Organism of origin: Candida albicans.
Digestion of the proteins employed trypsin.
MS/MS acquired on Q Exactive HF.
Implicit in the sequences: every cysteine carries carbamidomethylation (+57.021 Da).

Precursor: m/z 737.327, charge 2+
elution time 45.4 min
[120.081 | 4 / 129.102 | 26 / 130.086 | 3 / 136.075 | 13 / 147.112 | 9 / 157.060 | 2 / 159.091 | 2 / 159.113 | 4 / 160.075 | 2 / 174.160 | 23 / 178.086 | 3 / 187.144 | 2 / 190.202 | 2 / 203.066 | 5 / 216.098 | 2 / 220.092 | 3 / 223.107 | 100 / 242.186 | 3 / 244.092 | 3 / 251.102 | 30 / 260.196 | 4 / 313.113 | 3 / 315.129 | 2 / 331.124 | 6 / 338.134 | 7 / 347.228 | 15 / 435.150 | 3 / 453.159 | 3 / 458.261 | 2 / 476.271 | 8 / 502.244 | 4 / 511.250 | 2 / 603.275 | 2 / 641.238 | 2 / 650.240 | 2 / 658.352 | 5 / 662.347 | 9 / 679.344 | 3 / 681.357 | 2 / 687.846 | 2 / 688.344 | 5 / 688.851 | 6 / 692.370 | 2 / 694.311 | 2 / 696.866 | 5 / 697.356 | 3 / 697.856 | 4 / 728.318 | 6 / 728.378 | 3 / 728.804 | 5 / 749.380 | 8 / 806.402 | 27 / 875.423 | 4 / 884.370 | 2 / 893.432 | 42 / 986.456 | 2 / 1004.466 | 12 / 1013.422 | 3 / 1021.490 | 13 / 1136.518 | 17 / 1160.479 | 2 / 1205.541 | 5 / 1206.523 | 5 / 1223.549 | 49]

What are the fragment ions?
147.112 y1
260.196 y2
347.228 y3
476.271 y4
662.347 y5
749.380 y6
806.402 y7
893.432 y8
1021.490 y9
511.250 y9^2
1136.518 y10
1223.549 y11
251.102 b2
338.134 b3
453.159 b4
129.102 y1-18
130.086 y1-17
242.186 y2-18
458.261 y4-18
875.423 y8-18
1004.466 y9-17
502.244 y9-18^2
1205.541 y11-18
1206.523 y11-17
603.275 y11-18^2
435.150 b4-18
650.240 b6-18
223.107 a2
728.318 p-18^2
203.066 internal SD
216.098 internal QS
244.092 internal DQ
313.113 internal SDQ-18
331.124 internal SDQ
136.075 Y immonium
159.091 W immonium

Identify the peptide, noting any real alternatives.
SYSDQSGSWESIK [0.99]

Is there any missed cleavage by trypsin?
None.

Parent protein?
Crh-like protein CRH11 (CRH11, Q5AFA2), residues 249 to 261.

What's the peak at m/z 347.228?
The ion at m/z 347.228 is y3, corresponding to the last 3 residues (SIK), charge 1+.